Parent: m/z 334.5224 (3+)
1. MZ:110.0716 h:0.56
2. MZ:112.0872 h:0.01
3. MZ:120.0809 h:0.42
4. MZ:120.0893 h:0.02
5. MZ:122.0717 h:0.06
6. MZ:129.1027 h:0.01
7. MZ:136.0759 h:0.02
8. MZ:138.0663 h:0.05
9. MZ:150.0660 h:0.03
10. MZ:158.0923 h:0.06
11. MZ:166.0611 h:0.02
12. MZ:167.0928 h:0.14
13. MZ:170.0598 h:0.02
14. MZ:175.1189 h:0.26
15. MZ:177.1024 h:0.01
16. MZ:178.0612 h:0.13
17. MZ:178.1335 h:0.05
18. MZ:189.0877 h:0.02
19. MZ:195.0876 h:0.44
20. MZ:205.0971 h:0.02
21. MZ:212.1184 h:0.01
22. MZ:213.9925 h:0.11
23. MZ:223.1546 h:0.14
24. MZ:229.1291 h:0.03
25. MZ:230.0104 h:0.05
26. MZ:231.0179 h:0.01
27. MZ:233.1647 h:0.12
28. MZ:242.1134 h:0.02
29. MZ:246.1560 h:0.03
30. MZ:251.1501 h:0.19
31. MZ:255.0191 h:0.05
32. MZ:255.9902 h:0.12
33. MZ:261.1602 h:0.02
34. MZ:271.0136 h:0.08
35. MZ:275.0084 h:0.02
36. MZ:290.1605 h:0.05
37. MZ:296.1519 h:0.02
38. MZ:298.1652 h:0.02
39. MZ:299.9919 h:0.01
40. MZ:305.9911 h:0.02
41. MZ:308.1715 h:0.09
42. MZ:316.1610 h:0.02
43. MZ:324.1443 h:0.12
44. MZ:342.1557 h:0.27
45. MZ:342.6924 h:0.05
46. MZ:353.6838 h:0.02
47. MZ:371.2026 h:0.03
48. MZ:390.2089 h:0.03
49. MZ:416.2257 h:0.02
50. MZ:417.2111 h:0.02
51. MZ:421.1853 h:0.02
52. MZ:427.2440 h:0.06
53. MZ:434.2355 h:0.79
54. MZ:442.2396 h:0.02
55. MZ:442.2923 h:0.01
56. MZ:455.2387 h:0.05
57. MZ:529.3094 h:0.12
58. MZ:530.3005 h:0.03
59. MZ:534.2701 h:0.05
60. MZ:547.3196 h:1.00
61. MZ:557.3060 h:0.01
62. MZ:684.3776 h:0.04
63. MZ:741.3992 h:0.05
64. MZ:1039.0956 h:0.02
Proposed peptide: LFGHLTSAR, probability 99%
Modified residues: none
Formula: C45H72N14O12
Theoretical neutral mass: 1000.5454 Da
Protein's organism: Homo sapiens
Measured neutral mass: 1000.545 Da
Annotation:
175.1189 y1+
246.1560 y2+
434.2355 y4+
547.3196 y5+
684.3776 y6+
342.6924 y6++
741.3992 y7+
371.2026 y7++
261.1602 b2+
455.2387 b4+
158.0923 y1-NH3+
229.1291 y2-NH3+
316.1610 y3-NH3+
416.2257 y4-H2O+
417.2111 y4-NH3+
529.3094 y5-H2O+
233.1647 a2+
427.2440 a4+
167.0928 int(GH-CO)
177.1024 int(FG-CO)
189.0877 int(TS)
195.0876 int(GH)
205.0971 int(FG)
223.1546 int(HL-CO)
251.1501 int(HL)
308.1715 int(GHL)
342.1557 int(FGH)
110.0716 Imm-H
112.0872 Imm-R-NH3
120.0809 Imm-F

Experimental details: Sample: Homo sapiens. Protein cleavage by trypsin. Ions fragmented via HCD.